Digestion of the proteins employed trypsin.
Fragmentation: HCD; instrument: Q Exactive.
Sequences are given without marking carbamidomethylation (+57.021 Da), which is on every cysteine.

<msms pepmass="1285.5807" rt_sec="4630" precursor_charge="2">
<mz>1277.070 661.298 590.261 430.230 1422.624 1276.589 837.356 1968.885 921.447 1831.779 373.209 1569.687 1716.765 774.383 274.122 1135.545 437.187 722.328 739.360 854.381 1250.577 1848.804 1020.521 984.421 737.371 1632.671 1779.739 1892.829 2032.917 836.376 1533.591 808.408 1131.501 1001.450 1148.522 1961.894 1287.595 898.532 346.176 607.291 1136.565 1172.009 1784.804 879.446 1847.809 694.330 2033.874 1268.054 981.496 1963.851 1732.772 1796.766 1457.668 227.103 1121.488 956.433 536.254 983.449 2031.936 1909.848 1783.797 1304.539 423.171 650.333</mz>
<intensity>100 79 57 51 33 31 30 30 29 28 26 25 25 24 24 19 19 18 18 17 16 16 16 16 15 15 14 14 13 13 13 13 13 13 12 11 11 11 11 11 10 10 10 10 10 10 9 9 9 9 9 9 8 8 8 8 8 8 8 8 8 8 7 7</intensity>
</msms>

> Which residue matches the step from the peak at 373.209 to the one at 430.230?
Peak-to-peak difference 57.021; matches glycine (G), residue mass 57.021.

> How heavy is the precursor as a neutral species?
2569.147 Da, calculated as (m/z − 1.00728) × 2.

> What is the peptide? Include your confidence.
QVTCLHDFFGDDDVFIACGPEK (confidence 90%)

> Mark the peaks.
PE internal = 227.103 | CL internal = 274.122 | y3 = 373.209 | y4 = 430.230 | y5 = 590.261 | y6 = 661.298 | b6-NH3 = 722.328 | b6 = 739.360 | y7 = 774.383 | b7-H2O = 836.376 | b7-NH3 = 837.356 | b7 = 854.381 | y8 = 921.447 | b8-H2O = 983.449 | b8-NH3 = 984.421 | b8 = 1001.450 | y9 = 1020.521 | y19++ = 1121.488 | b9-NH3 = 1131.501 | y10 = 1135.545 | b9 = 1148.522 | y20++ = 1172.009 | y11 = 1250.577 | precursor-NH3++ = 1277.070 | y13 = 1422.624 | b13-NH3 = 1533.591 | y14 = 1569.687 | b14-NH3 = 1632.671 | y15 = 1716.765 | b15-NH3 = 1779.739 | b15 = 1796.766 | y16 = 1831.779 | b16-NH3 = 1892.829 | b16 = 1909.848 | b17-NH3 = 1963.851

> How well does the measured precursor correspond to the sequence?
With a calculated m/z of 1285.5700, the error comes to +8.4 ppm.

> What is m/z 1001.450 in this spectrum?
m/z 1001.450 corresponds to b8, i.e. the first 8 residues (QVTCLHDF), charge 1+.

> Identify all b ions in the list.
b6, b7, b8, b9, b15 and b16.